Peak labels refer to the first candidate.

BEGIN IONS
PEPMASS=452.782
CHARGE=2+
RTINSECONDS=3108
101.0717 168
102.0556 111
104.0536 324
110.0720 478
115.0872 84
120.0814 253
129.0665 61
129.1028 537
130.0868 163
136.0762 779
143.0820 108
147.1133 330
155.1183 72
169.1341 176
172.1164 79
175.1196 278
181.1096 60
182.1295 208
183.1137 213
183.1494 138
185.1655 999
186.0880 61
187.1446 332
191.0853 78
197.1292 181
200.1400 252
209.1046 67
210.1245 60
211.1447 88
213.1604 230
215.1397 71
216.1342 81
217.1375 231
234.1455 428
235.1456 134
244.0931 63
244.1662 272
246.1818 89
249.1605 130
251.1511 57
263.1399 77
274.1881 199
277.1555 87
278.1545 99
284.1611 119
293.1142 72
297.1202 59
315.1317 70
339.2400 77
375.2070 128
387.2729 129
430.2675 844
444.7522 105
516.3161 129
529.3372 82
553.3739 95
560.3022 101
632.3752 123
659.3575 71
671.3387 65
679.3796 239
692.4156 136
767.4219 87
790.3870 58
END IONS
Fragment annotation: 147.1133 y1, 234.1455 y2, 430.2675 y4, 529.3372 y5, 213.1604 b2, 129.1028 y1-H2O, 130.0868 y1-NH3, 216.1342 y2-H2O, 185.1655 a2, 284.1611 internal PVS, 136.0762 immonium Y
Hits:
  VIYVPVSK - 0.98
Chemical formula: C44H73N9O11
Monoisotopic mass: 903.5430 Da
Share of listed intensity explained: 39%
Protein match: Hsp70 family chaperone (LHS1, A0A1D8PGU0)
Protein positions: 585-592
Order taken from the database: V1-I2, P5-V6

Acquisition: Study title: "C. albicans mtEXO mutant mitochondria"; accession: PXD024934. Source species: Candida albicans. Experimental condition: material: isolated mitochondria; extract: FASP trypsin digest. Digestion: trypsin. MS/MS on LTQ Orbitrap Elite, fragmentation by HCD.